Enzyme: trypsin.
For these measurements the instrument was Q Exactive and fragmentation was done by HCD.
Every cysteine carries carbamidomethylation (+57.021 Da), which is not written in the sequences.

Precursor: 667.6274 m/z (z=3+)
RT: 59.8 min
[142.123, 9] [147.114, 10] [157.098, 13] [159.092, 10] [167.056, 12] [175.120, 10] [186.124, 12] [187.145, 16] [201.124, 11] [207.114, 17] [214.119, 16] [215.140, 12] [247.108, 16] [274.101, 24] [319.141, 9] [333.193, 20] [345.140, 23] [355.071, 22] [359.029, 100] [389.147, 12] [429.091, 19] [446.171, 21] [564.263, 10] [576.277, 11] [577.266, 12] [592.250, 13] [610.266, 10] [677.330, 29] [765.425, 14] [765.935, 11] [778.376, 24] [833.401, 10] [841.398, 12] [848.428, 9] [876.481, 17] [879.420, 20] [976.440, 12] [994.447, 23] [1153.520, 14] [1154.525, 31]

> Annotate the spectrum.
147.114 = y1; 333.193 = y2; 576.277 = y4; 677.330 = y5; 778.376 = y6; 879.420 = y7; 994.447 = y8; 610.266 = b5; 976.440 = y8-H2O; 389.147 = b3-NH3; 446.171 = b4-NH3; 592.250 = b5-H2O; 319.141 = int(NGF); 345.140 = int(TNE); 159.092 = W immonium

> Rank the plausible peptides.
#1 QYNGFYSFDTTTNEWK (high)